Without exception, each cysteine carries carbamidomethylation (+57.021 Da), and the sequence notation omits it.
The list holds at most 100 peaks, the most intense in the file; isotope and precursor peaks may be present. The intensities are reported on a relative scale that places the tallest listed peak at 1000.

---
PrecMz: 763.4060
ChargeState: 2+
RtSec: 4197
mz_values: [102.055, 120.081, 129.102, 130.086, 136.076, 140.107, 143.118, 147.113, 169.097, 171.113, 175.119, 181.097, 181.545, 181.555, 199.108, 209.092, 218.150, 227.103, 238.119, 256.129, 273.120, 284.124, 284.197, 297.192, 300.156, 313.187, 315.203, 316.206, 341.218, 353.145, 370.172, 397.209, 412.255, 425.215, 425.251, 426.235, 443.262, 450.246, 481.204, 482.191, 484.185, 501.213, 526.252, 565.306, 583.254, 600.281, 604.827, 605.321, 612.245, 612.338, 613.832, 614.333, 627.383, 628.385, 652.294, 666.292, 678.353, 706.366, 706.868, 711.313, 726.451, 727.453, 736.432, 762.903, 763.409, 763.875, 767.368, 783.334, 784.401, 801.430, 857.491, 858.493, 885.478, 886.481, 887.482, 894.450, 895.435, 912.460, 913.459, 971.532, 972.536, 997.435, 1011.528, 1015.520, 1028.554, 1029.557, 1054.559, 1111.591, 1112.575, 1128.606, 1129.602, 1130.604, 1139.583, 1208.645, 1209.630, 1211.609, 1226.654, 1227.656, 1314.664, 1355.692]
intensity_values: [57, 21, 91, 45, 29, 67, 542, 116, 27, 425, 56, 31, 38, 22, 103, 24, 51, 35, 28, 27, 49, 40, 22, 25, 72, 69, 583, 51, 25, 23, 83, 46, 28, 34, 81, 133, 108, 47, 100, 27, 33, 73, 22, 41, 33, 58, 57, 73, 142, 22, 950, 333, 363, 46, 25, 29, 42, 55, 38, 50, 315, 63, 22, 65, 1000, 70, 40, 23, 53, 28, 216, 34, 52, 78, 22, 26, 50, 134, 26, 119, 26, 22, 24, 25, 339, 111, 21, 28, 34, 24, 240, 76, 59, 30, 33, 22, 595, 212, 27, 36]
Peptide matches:
1. GIEPTGNMVK[+56.0262]QPAK	0.90
Error: +0.3 ppm | Matched intensity: 83% | Bonds covered: 12 of 13 | Taxon: Homo sapiens
Assigned peaks: 147.113 y1, 218.150 y2, 315.203 y3, 443.262 y4, 627.383 y5, 726.451 y6, 857.491 y7, 971.532 y8, 1028.554 y9, 1129.602 y10, 565.306 y10++, 1226.654 y11, 613.832 y11++, 1355.692 y12, 678.353 y12++, 171.113 b2, 300.156 b3, 397.209 b4, 1211.609 b11, 129.102 y1-H2O, 130.086 y1-NH3, 297.192 y3-H2O, 425.251 y4-H2O, 426.235 y4-NH3, 1011.528 y9-NH3, 1111.591 y10-H2O, 1112.575 y10-NH3, 1208.645 y11-H2O, 1209.630 y11-NH3, 604.827 y11-H2O++, 605.321 y11-NH3++, 652.294 b7-NH3, 783.334 b8-NH3, 143.118 a2, 763.409 prec++, 169.097 internal PA, 181.097 internal PT-H2O, 199.108 internal PT, 209.092 internal EP-H2O, 227.103 internal EP, 238.119 internal PTG-H2O, 256.129 internal PTG, 273.120 internal TGN, 284.197 internal VK[+56.0262], 313.187 internal K[+56.0262]Q, 370.172 internal PTGN, 412.255 internal VK[+56.0262]Q, 501.213 internal PTGNM, 600.281 internal PTGNMV, 102.055 imm E, 316.206 y3 iso1, 614.333 y11++ iso1, 628.385 y5 iso1, 727.453 y6 iso1, 858.493 y7 iso1, 972.536 y8 iso1, 1029.557 y9 iso1, 1130.604 y10 iso1, 1227.656 y11 iso1

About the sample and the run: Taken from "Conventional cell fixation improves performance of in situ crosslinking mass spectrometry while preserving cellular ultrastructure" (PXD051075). The study's record names Escherichia coli and Homo sapiens. Experimental condition: strain: A549; material: cells; treatment: 4% formaldehyde fixation; dose: 1 mM labeling reagent; time: 30 min labeling; medium: Ham's F-12K with 10% FBS. Proteins were cut into peptides with trypsin. Note that the data were acquired on Orbitrap Eclipse with HCD fragmentation.